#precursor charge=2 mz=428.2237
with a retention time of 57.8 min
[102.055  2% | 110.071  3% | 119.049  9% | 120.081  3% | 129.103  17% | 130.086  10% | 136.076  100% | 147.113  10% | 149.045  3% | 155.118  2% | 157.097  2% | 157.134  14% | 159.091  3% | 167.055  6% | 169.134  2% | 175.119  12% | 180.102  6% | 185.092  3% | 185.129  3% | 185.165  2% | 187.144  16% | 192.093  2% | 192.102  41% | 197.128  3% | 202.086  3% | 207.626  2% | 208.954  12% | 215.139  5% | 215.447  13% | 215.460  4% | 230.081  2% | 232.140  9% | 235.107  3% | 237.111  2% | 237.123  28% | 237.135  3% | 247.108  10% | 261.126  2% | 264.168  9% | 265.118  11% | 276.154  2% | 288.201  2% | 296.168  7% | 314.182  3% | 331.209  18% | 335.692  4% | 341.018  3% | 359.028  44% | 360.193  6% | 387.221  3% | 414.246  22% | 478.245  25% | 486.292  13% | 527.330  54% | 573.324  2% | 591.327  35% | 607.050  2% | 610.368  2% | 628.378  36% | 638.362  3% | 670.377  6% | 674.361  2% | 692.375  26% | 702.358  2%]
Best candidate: YTLM[Oxidation]VGR (99%)
Modified residues: oxidation on M4
Theoretical neutral mass: 854.4320 Da
Share of listed intensity explained: 64%
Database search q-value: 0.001
Protein match: Adenylosuccinate lyase (purB, B9L6Z3)
Residues whose order the peaks leave open: none
What each peak is:
ion	m/z
y1	175.12
y2	232.14
y3	331.21
y4	478.25
y5	591.33
y5 2+	296.17
y6	692.38
b2	265.12
y3-NH3	314.18
y4-CH4SO	414.25
y5-CH4SO	527.33
y5-CH4SO 2+	264.17
y6-CH4SO	628.38
y6-H2O	674.36
b2-H2O	247.11
b3-H2O	360.19
a2	237.12
int VG-CO	129.10
int VG	157.10
int TL-CO	187.14
int TL-H2O	197.13
int TL	215.14
int LM[Oxidation]	261.13
immonium Y	136.08

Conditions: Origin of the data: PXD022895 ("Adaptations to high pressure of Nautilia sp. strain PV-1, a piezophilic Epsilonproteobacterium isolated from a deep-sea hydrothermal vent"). The sample was taken from Nautilia sp. PV-1. The study examines how hydrostatic pressure affects protein expression in a piezophilic, thermophilic, chemolithoautotrophic deep-sea vent bacterium. Cells were grown in a high-pressure continuous culture at high pressure (20 MPa) and low pressure, and in low-pressure batch culture, and compared by label-free spectral-counting proteomics with two biological and two technical replicates. Sample details: strain: PV-1; material: cells; genome: NZ_CP026530. Digestion of the proteins employed trypsin. The data come from Q Exactive HF.